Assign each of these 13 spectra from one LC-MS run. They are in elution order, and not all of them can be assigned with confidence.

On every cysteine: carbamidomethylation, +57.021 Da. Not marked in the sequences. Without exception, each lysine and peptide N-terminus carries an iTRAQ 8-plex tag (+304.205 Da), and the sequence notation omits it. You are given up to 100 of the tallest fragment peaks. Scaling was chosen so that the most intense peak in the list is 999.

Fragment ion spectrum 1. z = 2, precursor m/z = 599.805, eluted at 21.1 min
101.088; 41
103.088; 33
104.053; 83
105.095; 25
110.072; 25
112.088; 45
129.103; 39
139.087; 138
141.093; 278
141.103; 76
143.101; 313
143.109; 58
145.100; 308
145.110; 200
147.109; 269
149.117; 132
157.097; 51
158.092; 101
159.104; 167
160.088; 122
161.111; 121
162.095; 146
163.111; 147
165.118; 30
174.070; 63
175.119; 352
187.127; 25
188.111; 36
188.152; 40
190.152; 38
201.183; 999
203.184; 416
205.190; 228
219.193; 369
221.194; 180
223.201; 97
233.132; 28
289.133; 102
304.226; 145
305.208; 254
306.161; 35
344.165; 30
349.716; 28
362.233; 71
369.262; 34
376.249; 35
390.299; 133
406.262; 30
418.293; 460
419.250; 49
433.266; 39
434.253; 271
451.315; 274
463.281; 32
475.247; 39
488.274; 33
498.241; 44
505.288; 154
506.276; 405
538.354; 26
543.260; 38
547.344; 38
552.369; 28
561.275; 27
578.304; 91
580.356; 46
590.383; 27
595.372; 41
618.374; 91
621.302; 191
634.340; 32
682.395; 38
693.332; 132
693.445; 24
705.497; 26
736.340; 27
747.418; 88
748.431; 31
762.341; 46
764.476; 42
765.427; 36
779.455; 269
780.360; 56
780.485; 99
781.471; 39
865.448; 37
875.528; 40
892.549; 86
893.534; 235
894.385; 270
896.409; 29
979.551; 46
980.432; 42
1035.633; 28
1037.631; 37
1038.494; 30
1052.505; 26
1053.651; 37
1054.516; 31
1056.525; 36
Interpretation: GTN(deam)DSLMR (near certain)
Calculated monoisotopic mass: 1197.5966 Da
Share of listed intensity explained: 16%
Cleavages seen: 7 of 7
Protein: Desmin (DES, P17661)
Precursor neutral mass: 1197.595 Da
Matched peaks:
175.12,y1 +R
306.16,y2 +M
419.25,y3 +L
506.28,y4 +S
621.30,y5 +D
736.34,y6 +N(deam)
362.23,b1 +G
463.28,b2 +T
578.30,b3 +N(deam)
693.33,b4 +D
780.36,b5 +S
158.09,y1-17
289.13,y2-17
488.27,y4-18
561.28,b3-17
104.05,imm(M)
112.09,imm(R-17)

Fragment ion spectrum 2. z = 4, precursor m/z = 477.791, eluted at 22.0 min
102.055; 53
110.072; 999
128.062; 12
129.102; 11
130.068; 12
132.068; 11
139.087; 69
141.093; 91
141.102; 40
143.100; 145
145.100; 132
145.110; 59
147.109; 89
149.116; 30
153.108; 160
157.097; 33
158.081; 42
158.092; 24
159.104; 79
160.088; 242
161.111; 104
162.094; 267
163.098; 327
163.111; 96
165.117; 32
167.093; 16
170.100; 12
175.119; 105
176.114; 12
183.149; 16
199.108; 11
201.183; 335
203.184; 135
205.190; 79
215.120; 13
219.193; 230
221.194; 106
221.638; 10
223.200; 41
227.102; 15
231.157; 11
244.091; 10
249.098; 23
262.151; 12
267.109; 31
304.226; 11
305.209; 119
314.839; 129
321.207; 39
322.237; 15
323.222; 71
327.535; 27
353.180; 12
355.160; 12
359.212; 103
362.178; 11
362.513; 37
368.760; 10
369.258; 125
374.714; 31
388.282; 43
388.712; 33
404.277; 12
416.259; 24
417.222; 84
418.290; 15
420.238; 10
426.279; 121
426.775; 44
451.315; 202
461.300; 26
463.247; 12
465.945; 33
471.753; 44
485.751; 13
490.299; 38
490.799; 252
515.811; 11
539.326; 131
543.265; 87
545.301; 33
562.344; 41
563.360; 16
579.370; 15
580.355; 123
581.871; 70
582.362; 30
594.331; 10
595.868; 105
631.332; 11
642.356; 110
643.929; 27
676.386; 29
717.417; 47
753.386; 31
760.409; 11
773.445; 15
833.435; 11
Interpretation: KNEPLHEK via the M+1 peak (near certain)
Calculated monoisotopic mass: 1906.1404 Da
Share of listed intensity explained: 34%
Cleavages seen: 7 of 7
Protein: Leiomodin-1 (LMOD1, P29536)
Precursor neutral mass: 1907.135 Da (M+1 peak)
Matched peaks:
451.32,y1 +K
580.36,y2 +E
717.42,y3 +H
359.21,y3^2
369.26,b1^2 +K
426.28,b2^2 +N
490.80,b3^2 +E
539.33,b4^2 +P
595.87,b5^2 +L
562.34,y2-18
102.06,imm(E)
110.07,imm(H)
305.21,tag ion

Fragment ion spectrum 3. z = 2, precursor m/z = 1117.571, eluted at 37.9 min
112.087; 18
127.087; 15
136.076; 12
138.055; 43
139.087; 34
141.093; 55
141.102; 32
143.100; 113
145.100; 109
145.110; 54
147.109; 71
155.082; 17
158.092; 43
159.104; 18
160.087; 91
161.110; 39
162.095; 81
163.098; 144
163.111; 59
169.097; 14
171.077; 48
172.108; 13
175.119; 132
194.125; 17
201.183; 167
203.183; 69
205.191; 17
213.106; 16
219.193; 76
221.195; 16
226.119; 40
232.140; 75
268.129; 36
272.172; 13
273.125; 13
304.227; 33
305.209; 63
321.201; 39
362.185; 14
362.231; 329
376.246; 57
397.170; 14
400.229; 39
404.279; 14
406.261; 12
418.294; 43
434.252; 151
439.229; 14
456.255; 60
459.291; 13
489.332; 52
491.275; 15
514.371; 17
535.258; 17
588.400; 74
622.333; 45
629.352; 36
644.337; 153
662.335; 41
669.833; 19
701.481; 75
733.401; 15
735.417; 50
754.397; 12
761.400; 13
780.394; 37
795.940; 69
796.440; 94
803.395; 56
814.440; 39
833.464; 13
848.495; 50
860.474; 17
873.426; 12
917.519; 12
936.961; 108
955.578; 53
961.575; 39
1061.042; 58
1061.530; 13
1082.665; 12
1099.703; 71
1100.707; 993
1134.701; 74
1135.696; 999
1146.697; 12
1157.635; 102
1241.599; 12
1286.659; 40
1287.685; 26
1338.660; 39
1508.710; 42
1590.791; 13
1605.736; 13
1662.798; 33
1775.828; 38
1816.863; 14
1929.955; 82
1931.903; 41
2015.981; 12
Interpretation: GPP(ox)GPP(ox)GPP(ox)GEQGLP(ox)GLEGR (likely)
Precursor neutral mass: 2233.127 Da
Matched peaks:
175.12,y1 +R
232.14,y2 +G
644.34,y6
814.44,y8 +GL
1241.60,y12
1338.66,y13 +P
669.83,y13^2
1508.71,y15 +P(ox)G
803.40,y16^2 +P
1662.80,y17 +G
1775.83,y18 +P(ox)
936.96,y19^2 +P
362.23,b1 +G
459.29,b2 +P
629.35,b4 +P(ox)G
1590.79,b14
158.09,y1-17
456.26,y4-18
796.44,y8-18
112.09,imm(R-17)
305.21,tag ion

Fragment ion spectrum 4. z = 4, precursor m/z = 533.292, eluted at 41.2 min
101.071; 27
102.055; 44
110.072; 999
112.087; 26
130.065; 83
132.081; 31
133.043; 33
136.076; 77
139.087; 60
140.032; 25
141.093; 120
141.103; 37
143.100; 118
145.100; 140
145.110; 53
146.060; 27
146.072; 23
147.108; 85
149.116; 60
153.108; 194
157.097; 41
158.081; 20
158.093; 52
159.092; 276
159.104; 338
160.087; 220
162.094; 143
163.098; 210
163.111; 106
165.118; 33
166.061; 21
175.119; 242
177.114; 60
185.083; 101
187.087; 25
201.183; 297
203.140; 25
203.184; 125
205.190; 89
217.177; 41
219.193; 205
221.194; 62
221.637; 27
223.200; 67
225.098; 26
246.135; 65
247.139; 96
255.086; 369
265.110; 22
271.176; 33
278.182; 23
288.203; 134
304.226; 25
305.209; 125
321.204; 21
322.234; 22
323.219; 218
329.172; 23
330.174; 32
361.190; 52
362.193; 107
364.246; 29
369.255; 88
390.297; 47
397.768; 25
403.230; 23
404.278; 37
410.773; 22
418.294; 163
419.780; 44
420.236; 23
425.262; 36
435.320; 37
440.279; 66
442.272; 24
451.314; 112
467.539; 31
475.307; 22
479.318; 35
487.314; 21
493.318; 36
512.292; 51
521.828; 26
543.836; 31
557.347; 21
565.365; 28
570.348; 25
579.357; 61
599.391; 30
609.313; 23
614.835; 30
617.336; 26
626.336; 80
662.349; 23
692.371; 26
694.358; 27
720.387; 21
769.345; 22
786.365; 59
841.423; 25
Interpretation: KTFTAWCNSHLR via the M+1 peak (near certain)
Calculated monoisotopic mass: 2128.1461 Da
Share of listed intensity explained: 31%
Cleavages seen: 11 of 11
Precursor neutral mass: 2129.139 Da (M+1 peak)
Matched peaks:
175.12,y1 +R
288.20,y2 +L
425.26,y3 +H
512.29,y4 +S
626.34,y5 +N
786.37,y6 +C
369.26,b1^2 +K
419.78,b2^2 +T
493.32,b3^2 +F
543.84,b4^2 +T
579.36,b5^2 +A
158.09,y1-17
271.18,y2-17
609.31,y5-17
769.35,y6-17
410.77,b2-18^2
570.35,b5-18^2
110.07,imm(H)
112.09,imm(R-17)
133.04,imm(C(cam))
159.09,imm(W)
305.21,tag ion

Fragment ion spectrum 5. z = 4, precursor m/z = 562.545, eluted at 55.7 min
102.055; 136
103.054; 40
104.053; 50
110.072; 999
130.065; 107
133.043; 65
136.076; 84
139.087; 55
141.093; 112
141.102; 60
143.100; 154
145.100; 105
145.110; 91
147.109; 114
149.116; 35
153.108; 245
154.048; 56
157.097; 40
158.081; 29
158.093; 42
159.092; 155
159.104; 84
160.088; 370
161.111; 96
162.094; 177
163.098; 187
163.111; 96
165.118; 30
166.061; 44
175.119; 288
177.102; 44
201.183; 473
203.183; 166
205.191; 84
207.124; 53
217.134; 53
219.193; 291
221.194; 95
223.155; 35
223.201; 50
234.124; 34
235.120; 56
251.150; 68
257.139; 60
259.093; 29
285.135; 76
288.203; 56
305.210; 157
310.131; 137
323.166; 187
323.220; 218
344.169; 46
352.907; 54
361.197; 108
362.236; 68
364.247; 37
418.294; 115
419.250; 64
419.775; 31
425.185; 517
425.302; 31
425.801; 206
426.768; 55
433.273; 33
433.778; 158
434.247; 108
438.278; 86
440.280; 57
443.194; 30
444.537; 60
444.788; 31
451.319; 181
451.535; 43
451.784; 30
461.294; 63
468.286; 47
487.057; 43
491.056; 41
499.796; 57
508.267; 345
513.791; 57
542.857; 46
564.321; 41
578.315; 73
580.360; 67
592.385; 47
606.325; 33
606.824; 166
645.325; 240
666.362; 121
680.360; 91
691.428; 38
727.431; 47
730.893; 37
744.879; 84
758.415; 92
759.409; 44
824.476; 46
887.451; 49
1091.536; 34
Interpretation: EKCEGFELHFWR via the M+1 peak (near certain)
Calculated monoisotopic mass: 2245.1564 Da
Share of listed intensity explained: 34%
Cleavages seen: 11 of 11
Protein: Testin (TES, Q9UGI8)
Precursor neutral mass: 2246.151 Da (M+1 peak)
Matched peaks:
175.12,y1 +R
361.20,y2 +W
508.27,y3 +F
645.33,y4 +H
323.17,y4^2
758.42,y5 +L
887.45,y6 +E
1091.54,y8 +GF
434.25,b1 +E
433.78,b2^2 +K
513.79,b3^2 +C
578.32,b4^2 +E
606.82,b5^2 +G
680.36,b6^2 +F
744.88,b7^2 +E
158.09,y1-17
344.17,y2-17
102.06,imm(E)
110.07,imm(H)
133.04,imm(C(cam))
159.09,imm(W)
305.21,tag ion

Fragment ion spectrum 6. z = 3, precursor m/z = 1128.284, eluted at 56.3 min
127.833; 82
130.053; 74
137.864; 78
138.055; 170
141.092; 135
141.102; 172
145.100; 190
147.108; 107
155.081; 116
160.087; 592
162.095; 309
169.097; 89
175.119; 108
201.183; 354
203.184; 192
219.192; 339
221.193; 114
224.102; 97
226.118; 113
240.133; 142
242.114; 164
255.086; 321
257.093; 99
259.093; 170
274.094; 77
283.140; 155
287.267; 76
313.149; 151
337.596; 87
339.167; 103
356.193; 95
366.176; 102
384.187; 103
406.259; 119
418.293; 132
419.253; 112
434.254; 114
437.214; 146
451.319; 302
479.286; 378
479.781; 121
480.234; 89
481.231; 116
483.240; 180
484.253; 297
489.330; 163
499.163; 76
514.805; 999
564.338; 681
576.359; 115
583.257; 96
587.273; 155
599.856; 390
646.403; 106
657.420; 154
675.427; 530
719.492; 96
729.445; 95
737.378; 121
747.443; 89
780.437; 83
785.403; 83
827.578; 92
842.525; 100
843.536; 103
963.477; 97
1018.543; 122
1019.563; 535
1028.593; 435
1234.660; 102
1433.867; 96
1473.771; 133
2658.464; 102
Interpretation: LASVPAGGAVAVSAAPGSAAPAAGSAPAAAEEK (very likely)
Calculated monoisotopic mass: 3381.8354 Da
Share of listed intensity explained: 29%
Cleavages seen: 11 of 32
Protein: Large ribosomal subunit protein P2 (RPLP2, P05387)
Precursor neutral mass: 3381.830 Da
Matched peaks:
451.32,y1 +K
780.44,y4 +AEE
1019.56,y7 +PAA
1234.66,y10 +GSA
1473.77,y13 +PAA
737.38,y13^2
418.29,b1 +L
489.33,b2 +A
576.36,b3 +S
675.43,b4 +V
843.54,b6 +PA
1028.59,b9 +GGA
657.42,b4-18
224.10,int PGS-18
226.12,int PAG
240.13,int AAP
242.11,int PGS
283.14,int PAGG
313.15,int APGS
384.19,int PGSAA

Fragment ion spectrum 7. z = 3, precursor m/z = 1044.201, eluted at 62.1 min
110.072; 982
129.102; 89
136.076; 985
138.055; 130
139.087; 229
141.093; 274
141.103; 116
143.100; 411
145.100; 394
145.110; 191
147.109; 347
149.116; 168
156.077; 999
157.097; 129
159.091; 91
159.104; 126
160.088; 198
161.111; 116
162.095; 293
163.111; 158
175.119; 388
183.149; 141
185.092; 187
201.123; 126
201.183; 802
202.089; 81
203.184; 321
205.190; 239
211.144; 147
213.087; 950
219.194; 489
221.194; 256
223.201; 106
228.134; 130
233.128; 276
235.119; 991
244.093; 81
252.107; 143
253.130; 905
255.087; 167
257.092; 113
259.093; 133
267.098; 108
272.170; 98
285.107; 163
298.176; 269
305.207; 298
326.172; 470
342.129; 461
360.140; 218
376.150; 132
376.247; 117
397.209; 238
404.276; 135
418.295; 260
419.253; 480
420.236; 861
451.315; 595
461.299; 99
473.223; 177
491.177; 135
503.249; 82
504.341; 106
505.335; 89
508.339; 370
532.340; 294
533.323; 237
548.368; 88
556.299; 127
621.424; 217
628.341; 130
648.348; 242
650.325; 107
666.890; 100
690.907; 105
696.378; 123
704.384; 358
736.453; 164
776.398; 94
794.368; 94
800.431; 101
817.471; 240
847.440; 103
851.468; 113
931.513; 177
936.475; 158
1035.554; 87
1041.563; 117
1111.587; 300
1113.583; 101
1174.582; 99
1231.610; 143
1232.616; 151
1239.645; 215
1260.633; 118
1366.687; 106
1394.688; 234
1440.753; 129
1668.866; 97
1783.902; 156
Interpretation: NIGDINQDGYPDIAVGAPYDDLGK via the M+2 peak (near certain)
Calculated monoisotopic mass: 3127.5923 Da
Share of listed intensity explained: 28%
Cleavages seen: 15 of 23
Protein: Integrin alpha-6 (ITGA6, P23229)
Precursor neutral mass: 3129.581 Da (M+2 peak)
Matched peaks:
451.32,y1 +K
508.34,y2 +G
621.42,y3 +L
736.45,y4 +D
851.47,y5 +D
1111.59,y7 +PY
556.30,y7^2
1239.65,y9 +GA
419.25,b1 +N
532.34,b2 +I
704.38,b4 +GD
817.47,b5 +I
931.51,b6 +N
1174.58,b8 +QD
1231.61,b9 +G
1394.69,b10 +Y
696.38,y11-18^2
800.43,b5-17
1041.56,b7-18
504.34,a2
1366.69,a10
228.13,int AVG
326.17,int PDI
376.15,int YPD
397.21,int PDIA
491.18,int PYDD
136.08,imm(Y)
1232.62,b9 isotope

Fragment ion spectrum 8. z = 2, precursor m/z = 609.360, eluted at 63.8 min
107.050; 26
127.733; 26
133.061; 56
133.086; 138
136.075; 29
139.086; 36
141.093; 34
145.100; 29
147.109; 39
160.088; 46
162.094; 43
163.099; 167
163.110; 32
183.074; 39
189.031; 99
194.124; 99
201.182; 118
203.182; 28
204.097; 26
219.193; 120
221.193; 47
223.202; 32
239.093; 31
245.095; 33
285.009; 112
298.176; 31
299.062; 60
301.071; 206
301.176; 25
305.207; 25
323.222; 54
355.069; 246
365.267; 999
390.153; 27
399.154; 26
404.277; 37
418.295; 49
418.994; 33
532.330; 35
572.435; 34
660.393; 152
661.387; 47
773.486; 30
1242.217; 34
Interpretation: INQILQAN (likely)
Precursor neutral mass: 1216.705 Da
Matched peaks:
133.06,y1 +N
204.10,y2 +A
418.30,b1 +I
532.33,b2 +N
660.39,b3 +Q
773.49,b4 +I

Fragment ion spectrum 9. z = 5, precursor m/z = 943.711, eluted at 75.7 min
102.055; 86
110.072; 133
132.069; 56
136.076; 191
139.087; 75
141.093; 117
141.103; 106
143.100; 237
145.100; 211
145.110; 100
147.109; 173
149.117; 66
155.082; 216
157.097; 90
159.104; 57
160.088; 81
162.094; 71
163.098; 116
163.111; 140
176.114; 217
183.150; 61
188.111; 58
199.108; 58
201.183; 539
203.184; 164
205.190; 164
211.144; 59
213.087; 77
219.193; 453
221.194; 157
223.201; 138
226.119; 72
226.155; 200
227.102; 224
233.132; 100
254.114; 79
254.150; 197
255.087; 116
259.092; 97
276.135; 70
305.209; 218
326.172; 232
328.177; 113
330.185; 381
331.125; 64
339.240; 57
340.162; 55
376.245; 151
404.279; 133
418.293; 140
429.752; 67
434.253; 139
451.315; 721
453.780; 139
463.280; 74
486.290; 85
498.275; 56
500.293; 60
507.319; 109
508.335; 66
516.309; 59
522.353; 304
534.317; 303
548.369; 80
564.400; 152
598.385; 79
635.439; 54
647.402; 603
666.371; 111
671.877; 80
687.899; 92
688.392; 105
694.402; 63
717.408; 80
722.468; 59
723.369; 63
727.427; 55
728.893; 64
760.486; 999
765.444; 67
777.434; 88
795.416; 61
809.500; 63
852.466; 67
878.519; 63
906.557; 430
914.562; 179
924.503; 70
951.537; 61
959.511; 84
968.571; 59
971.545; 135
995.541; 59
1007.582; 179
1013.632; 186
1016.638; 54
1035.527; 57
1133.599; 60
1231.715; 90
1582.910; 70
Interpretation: ASAILPGVLGSETLSNEVFQESEEEKQPEVPSSLAK via the M+2 peak (likely); alternatively ASAILPGVLGSETLSN(deam)EVFQESEEEKQPEVPSSLAK via the M+1 peak (long shot)
The 1 Da shift has two readings: isotope or deamidation.
Protein: Protein Niban 1 (NIBAN1, Q9BZQ8)
Precursor neutral mass: 4713.519 Da (M+2 peak)
Matched peaks (top candidate):
451.32,y1 +K
522.35,y2 +A
635.44,y3 +L
722.47,y4 +S
809.50,y5 +S
906.56,y6 +P
453.78,y6^2
1231.72,y9 +PEV
376.25,b1 +A
463.28,b2 +S
534.32,b3 +A
647.40,b4 +I
760.49,b5 +L
914.56,b7 +PG
1013.63,b8 +V
671.88,y10-17^2
516.31,b3-18
254.15,int PGV
326.17,int PEV
331.13,int SNE
102.06,imm(E)
305.21,tag ion

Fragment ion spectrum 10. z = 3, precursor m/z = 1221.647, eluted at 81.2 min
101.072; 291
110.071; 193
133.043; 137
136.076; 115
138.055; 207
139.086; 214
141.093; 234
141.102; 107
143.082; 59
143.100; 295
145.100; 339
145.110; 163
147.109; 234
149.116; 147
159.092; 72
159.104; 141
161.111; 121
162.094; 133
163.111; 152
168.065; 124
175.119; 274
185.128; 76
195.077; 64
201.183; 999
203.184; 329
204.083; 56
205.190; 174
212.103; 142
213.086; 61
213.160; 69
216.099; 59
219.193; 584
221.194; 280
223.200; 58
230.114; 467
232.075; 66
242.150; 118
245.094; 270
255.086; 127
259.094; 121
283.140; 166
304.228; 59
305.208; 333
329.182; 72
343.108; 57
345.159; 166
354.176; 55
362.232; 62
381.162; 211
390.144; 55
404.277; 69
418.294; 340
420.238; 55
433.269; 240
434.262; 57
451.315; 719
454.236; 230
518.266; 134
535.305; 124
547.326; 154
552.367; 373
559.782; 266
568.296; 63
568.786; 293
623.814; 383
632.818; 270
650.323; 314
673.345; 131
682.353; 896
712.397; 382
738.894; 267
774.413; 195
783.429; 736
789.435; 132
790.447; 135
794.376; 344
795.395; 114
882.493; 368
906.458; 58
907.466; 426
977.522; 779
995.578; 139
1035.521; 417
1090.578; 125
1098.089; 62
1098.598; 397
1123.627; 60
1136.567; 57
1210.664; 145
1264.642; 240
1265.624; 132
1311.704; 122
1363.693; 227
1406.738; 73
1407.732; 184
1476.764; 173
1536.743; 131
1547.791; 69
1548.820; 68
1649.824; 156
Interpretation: TEDSGLQTQVIAAATQCALSTSQLVACTK via the M+2 peak (very likely)
Calculated monoisotopic mass: 3659.8960 Da
Share of listed intensity explained: 33%
Cleavages seen: 19 of 28
Protein: Talin-1 (TLN1, Q9Y490)
Precursor neutral mass: 3661.919 Da (M+2 peak)
Matched peaks:
451.32,y1 +K
552.37,y2 +T
712.40,y3 +C
783.43,y4 +A
882.49,y5 +V
995.58,y6 +L
1123.63,y7 +Q
1210.66,y8 +S
1311.70,y9 +T
535.31,b2 +TE
650.32,b3 +D
794.38,b5 +SG
907.47,b6 +L
1035.52,b7 +Q
1136.57,b8 +T
1264.64,b9 +Q
1363.69,b10 +V
1476.76,b11 +I
1547.79,b12 +A
977.52,y15-18^2
329.18,int TQV
345.16,int CAL
390.14,int TQC
101.07,imm(Q)
133.04,imm(C(cam))

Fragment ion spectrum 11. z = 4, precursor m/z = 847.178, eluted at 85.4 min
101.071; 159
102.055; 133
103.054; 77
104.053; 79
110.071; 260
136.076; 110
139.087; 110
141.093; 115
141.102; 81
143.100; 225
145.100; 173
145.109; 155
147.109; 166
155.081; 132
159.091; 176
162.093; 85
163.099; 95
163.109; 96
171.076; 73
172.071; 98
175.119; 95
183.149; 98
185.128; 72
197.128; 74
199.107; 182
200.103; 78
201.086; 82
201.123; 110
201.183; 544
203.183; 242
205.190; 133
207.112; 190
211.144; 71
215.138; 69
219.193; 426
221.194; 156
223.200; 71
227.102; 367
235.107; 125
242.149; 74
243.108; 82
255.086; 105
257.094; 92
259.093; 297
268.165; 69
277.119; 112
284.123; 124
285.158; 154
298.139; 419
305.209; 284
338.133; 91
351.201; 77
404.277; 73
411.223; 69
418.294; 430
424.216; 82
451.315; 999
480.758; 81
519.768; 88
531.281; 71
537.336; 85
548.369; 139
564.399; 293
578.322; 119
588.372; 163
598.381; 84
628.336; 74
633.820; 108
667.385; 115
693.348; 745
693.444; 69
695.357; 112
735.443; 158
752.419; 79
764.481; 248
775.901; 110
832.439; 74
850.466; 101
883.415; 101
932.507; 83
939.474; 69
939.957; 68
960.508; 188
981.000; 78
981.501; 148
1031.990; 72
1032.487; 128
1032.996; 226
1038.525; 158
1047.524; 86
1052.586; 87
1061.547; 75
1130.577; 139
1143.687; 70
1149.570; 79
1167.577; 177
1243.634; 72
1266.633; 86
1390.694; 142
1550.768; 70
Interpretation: ICDPGLTSFEPEALGNLVEGMDFHK via the M+1 peak (near certain)
Calculated monoisotopic mass: 3383.6991 Da
Share of listed intensity explained: 38%
Cleavages seen: 16 of 24
Protein: Calcium/calmodulin-dependent protein kinase type II subunit gamma (CAMK2G, Q13555)
Precursor neutral mass: 3384.683 Da (M+1 peak)
Matched peaks:
451.32,y1 +K
588.37,y2 +H
735.44,y3 +F
850.47,y4 +D
981.50,y5 +M
1038.53,y6 +G
519.77,y6^2
1167.58,y7 +E
1266.63,y8 +V
633.82,y8^2
1550.77,y11 +GNL
775.90,y11^2
832.44,y12^2 +L
981.00,y15^2 +PEA
418.29,b1 +I
578.32,b2 +C
693.35,b3 +D
960.51,b6 +PGL
1061.55,b7 +T
1130.58,b8-18
932.51,a6
242.15,int ALG
268.17,int PGL
298.14,int PEA
411.22,int PEAL
102.06,imm(E)
104.05,imm(M)
110.07,imm(H)
305.21,tag ion

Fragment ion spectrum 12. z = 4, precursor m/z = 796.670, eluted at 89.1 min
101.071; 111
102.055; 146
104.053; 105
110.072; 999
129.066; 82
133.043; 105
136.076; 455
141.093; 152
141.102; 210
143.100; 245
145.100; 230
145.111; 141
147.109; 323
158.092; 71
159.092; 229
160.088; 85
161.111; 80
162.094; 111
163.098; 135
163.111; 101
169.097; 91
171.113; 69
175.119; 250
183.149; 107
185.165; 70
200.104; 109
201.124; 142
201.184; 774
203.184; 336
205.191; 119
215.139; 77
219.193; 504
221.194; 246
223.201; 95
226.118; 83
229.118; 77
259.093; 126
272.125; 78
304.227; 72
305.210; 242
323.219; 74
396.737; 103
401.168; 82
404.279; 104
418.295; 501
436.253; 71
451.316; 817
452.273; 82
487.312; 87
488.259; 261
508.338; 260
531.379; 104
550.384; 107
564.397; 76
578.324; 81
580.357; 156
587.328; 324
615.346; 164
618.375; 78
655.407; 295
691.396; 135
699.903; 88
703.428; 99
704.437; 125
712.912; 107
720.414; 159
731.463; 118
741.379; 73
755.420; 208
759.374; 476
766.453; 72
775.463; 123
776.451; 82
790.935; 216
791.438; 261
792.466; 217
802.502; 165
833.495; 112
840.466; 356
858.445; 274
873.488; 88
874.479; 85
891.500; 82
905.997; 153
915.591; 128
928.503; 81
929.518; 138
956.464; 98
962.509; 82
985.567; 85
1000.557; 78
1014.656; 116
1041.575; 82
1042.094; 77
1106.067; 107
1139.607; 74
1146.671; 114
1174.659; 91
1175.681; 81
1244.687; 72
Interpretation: SALQAIGVEAHQAVMIGDDIVGDVGGAQR via the M+2 peak (very likely)
Calculated monoisotopic mass: 3180.6504 Da
Share of listed intensity explained: 28%
Cleavages seen: 12 of 28
Protein: Phospholysine phosphohistidine inorganic pyrophosphate phosphatase (LHPP, Q9H008)
Precursor neutral mass: 3182.651 Da (M+2 peak)
Matched peaks:
175.12,y1 +R
488.26,y5
587.33,y6 +V
759.37,y8 +GD
858.45,y9 +V
775.46,b5
691.40,b11^2
755.42,b12^2 +Q
790.94,b13^2 +A
840.47,b14^2 +V
906.00,b15^2 +M
1106.07,b19^2
158.09,y1-17
272.13,int VGD
401.17,int IGDD
101.07,imm(Q)
102.06,imm(E)
104.05,imm(M)
110.07,imm(H)
791.44,b13^2 isotope

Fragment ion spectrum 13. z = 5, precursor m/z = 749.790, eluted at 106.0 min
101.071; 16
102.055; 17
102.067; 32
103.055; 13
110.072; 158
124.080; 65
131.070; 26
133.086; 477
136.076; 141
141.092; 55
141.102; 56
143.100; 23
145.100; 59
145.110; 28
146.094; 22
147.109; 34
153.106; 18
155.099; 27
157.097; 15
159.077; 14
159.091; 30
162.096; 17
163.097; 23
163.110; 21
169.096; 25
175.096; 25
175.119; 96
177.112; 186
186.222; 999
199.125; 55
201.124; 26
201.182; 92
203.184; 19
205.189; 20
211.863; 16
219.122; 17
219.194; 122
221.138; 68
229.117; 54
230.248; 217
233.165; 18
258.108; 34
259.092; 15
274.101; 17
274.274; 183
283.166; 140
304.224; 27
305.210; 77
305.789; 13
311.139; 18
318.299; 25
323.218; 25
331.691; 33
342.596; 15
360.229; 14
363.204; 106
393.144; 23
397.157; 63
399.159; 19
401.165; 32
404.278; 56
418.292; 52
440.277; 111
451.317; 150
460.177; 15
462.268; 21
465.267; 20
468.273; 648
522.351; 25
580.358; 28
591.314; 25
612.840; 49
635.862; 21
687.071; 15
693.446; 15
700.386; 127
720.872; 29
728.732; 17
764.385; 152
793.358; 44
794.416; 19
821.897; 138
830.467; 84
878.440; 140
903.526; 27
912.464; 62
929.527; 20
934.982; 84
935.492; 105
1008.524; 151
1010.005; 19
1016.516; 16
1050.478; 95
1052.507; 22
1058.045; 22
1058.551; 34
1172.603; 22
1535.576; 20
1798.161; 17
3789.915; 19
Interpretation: YPPPAVESDAADIVFLIDSSEGVRPDGFAHIR (very likely)
Calculated monoisotopic mass: 3743.9102 Da
Share of listed intensity explained: 36%
Cleavages seen: 14 of 31
Protein: Collagen alpha-3(VI) chain (COL6A3, P12111)
Precursor neutral mass: 3743.914 Da
Matched peaks:
175.12,y1 +R
700.39,y6
912.46,y8 +PD
612.84,y11^2 +GVR
720.87,y13^2 +SE
764.39,y14^2 +S
821.90,y15^2 +D
878.44,y16^2 +I
934.98,y17^2 +L
1008.52,y18^2 +F
1058.05,y19^2 +V
468.27,b1 +Y
830.47,b5
929.53,b6 +V
440.28,a1
258.11,int DAA
274.10,int SDA
360.23,int IVF
363.20,int PPPA
462.27,int PPPAV
591.31,int PPPAVE
102.06,imm(E)
110.07,imm(H)
136.08,imm(Y)
305.21,tag ion
1058.55,y19^2 isotope

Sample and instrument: The sample was obtained from Homo sapiens. The study looks for proteins that differ in uterosacral ligament connective tissue between women with pelvic organ prolapse and control women. Tissue from four prolapse patients and four controls was labelled with iTRAQ, and the labelled samples were pooled and analysed together; candidates were checked by western blot. The sample: material: uterosacral ligament connective tissue. Proteins were cut into peptides with trypsin. Note that the instrument was Q Exactive.